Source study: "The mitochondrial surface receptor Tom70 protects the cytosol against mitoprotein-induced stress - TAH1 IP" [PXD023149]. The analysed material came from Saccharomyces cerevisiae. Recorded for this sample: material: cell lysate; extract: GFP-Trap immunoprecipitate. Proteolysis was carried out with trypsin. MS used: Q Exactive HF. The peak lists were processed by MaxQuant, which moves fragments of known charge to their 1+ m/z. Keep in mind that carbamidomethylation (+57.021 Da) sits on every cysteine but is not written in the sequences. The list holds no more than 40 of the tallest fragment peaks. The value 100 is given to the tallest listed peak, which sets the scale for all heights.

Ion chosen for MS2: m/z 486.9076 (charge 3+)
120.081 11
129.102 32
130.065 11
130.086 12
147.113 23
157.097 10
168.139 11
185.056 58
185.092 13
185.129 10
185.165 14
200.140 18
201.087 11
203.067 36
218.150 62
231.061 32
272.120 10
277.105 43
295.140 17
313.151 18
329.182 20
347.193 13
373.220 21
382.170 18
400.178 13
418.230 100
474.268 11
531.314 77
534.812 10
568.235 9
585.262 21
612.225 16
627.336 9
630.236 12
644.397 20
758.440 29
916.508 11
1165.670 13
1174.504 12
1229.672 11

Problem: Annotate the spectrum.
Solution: {"y1": 147.113, "y2": 218.150, "y3": 347.193, "y4": 418.230, "y5": 531.314, "y6": 644.397, "y7": 758.440, "y9": 916.508, "b2": 231.061, "b6": 630.236, "y1-H2O": 129.102, "y1-NH3": 130.086, "y2-H2O": 200.140, "y3-H2O": 329.182, "b6-H2O": 612.225, "a2": 203.067, "int. PS-CO": 157.097, "int. PS": 185.092, "int. LA": 185.129, "int. AE": 201.087, "int. PSQ-H2O": 295.140, "int. PSQ": 313.151, "int. PSQSAN": 585.262}

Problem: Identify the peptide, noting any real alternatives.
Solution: DDPSQSANLLAEAK, firm, 99%

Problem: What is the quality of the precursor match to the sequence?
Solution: The error is +0.8 ppm, given a calculated m/z of 486.9072.

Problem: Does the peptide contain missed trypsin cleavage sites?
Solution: None.

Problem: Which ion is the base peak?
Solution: At m/z 418.230 the ion is y4, which denotes the last 4 residues (AEAK), charge 1+.